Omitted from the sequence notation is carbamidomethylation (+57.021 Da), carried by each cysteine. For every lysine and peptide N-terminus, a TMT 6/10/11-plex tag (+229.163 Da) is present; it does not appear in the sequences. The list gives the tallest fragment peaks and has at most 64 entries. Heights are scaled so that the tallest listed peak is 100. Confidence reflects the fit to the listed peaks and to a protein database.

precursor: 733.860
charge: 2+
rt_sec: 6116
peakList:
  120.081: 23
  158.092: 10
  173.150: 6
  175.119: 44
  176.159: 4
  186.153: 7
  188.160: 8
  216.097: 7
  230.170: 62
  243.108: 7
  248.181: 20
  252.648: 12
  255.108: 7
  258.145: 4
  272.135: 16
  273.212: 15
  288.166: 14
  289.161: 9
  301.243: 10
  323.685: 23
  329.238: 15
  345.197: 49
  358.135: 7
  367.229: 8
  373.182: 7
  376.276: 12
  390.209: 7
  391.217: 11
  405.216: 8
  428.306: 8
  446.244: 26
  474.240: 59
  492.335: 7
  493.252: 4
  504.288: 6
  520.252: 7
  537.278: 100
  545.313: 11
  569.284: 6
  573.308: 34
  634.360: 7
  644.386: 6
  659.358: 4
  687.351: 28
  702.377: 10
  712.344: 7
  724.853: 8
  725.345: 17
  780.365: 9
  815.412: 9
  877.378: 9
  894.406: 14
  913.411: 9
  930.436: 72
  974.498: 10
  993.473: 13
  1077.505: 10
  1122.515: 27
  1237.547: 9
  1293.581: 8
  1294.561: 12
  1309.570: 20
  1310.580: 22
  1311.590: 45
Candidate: DEVNQDFTNR 0.99
Mods: only the fixed ones
Chemical formula: C58[13C]4H96N17[15N]O23
Protein match: Fibrinogen alpha chain (FGA, P02671)
Taxon: Homo sapiens
Specificity: one end was not made by the enzyme
Peak annotations:
- 537.278: y4
- 930.436: b6
- 230.170: intact tag
- 474.240: b2
- 345.197: b1
- 175.119: y1
- 573.308: b3
- 687.351: b4
- 1122.515: y9
- 446.244: a2
- 120.081: imm(F)
- 725.345: precursor-17^2
- 272.135: y2-17
- 894.406: y7
- 993.473: y8
- 545.313: a3
- 158.092: y1-17
- 1077.505: b7
- 913.411: b6-17
- 780.365: y6
- 815.412: b5
- 289.161: y2
- 877.378: y7-17
- 724.853: precursor-18^2
- 358.135: NQD internal
- 520.252: y4-17
- 373.182: y3-17
- 390.209: y3
- 243.108: NQ internal
- 216.097: TN internal
- 659.358: a4

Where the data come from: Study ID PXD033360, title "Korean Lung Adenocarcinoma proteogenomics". Organism: Homo sapiens. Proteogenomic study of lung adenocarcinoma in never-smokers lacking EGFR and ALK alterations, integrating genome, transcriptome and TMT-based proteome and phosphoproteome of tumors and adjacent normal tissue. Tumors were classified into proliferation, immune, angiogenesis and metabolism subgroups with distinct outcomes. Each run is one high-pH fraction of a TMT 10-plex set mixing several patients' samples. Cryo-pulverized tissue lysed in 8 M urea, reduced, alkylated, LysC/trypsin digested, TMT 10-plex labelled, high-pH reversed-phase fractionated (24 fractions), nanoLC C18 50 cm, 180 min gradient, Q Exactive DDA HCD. Experimental condition: material: lung tissue; clinical group: never-smoker lung adenocarcinoma without EGFR or ALK alteration; extract: tryptic peptides, high-pH reversed-phase fraction, global proteome; fraction: 1. The digestion used trypsin. Instrument = Q Exactive; fragmentation = HCD.